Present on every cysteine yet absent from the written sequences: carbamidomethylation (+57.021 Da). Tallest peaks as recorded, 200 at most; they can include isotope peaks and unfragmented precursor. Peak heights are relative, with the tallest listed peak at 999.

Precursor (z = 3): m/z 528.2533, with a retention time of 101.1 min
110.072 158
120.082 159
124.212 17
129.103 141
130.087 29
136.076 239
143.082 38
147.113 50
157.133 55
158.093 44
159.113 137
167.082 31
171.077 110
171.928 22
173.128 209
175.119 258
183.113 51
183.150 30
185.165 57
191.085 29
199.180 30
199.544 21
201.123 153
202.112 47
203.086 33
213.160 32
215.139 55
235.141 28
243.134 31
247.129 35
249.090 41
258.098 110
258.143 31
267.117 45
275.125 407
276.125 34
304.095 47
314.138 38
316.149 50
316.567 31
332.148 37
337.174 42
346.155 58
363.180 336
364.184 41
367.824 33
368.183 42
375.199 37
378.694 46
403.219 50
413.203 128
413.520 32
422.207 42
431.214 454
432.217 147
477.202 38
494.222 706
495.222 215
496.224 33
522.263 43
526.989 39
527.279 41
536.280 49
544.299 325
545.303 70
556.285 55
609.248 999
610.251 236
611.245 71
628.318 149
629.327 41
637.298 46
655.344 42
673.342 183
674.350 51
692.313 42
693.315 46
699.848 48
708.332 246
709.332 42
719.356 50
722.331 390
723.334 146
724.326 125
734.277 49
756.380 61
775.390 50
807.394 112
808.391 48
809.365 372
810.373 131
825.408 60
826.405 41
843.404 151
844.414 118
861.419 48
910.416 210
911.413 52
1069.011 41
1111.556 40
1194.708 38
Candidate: HHGVIETSLDMGMR
P(correct): 99%
Modifications: none; Chemical formula: C65H107N21O21S2; Calculated monoisotopic mass: 1581.7392 Da; Error: -0.7 ppm; Source protein: Small ribosomal subunit protein bS6 (rpsF, P56013); Location: 33-46; Stretches of unproven order: G12-M13
Fragment ions:
m/z 175.119: y1
m/z 363.180: y3
m/z 494.222: y4
m/z 609.248: y5
m/z 722.331: y6
m/z 809.365: y7
m/z 910.416: y8
m/z 275.125: b2
m/z 332.148: b3
m/z 431.214: b4
m/z 544.299: b5
m/z 673.342: b6
m/z 337.174: b6^2
m/z 861.419: b8
m/z 158.093: y1-17
m/z 346.155: y3-17
m/z 314.138: b3-18
m/z 413.203: b4-18
m/z 756.380: b7-18
m/z 378.694: b7-18^2
m/z 843.404: b8-18
m/z 422.207: b8-18^2
m/z 247.129: a2
m/z 403.219: a4
m/z 173.128: SL-28 internal
m/z 183.113: SL-18 internal
m/z 185.165: VI-28 internal
m/z 201.123: SL internal
m/z 213.160: VI internal
m/z 215.139: IE-28 internal
m/z 243.134: IE internal
m/z 304.095: DMG internal
m/z 316.149: SLD internal
m/z 110.072: immonium H
m/z 276.125: b2 isotope
m/z 364.184: y3 isotope
m/z 432.217: b4 isotope
m/z 495.222: y4 isotope
m/z 496.224: y4 2nd isotope
m/z 545.303: b5 isotope
m/z 610.251: y5 isotope
m/z 674.350: b6 isotope
m/z 723.334: y6 isotope
m/z 810.373: y7 isotope
m/z 844.414: b8-18 isotope
m/z 911.413: y8 isotope

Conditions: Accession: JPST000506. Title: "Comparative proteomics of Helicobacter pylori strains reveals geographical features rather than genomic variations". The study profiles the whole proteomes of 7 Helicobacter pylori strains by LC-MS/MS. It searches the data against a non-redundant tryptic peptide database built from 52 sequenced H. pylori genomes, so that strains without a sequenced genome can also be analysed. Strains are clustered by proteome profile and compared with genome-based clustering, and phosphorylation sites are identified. Sample details: organism: Helicobacter pylori. Enzyme: trypsin.